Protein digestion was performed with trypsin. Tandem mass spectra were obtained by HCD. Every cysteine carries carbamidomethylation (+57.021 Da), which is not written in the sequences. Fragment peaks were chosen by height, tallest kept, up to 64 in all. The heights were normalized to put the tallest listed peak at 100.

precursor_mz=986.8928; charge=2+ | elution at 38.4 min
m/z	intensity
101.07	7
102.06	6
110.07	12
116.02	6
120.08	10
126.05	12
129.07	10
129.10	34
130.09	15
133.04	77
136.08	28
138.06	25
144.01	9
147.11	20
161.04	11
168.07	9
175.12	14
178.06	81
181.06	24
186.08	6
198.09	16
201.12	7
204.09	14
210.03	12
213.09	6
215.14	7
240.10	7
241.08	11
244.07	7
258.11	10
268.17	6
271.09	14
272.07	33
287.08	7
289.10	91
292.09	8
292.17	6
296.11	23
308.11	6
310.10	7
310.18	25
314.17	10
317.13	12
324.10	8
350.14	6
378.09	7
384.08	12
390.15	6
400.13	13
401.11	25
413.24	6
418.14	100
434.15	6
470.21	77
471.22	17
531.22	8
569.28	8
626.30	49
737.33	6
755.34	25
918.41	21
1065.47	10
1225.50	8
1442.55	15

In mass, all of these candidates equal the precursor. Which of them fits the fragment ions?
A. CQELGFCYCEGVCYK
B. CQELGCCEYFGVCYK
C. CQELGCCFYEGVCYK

Chosen: C (CQELGCCFYEGVCYK). Ion matches (b and y): 10 for A, 11 for B and 13 for C.

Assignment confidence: very high
Explained peaks:
ion	m/z
y1	147.11
y2	310.18
y3	470.21
y4	569.28
y5	626.30
y6	755.34
y7	918.41
y8	1065.47
y9	1225.50
y11	1442.55
b2	289.10
b3	418.14
b4	531.22
y1-18	129.10
y1-17	130.09
y2-18	292.17
y6-18	737.33
b2-18	271.09
b2-17	272.07
b3-18	400.13
b3-17	401.11
a1	133.04
a3	390.15
int. QE-18	240.10
int. QE	258.11
int. CY-28	296.11
int. CF	308.11
int. GVC	317.13
int. CY	324.10
int. YEG	350.14
int. GCC	378.09
Imm-Q	101.07
Imm-E	102.06
Imm-F	120.08
Imm-Y	136.08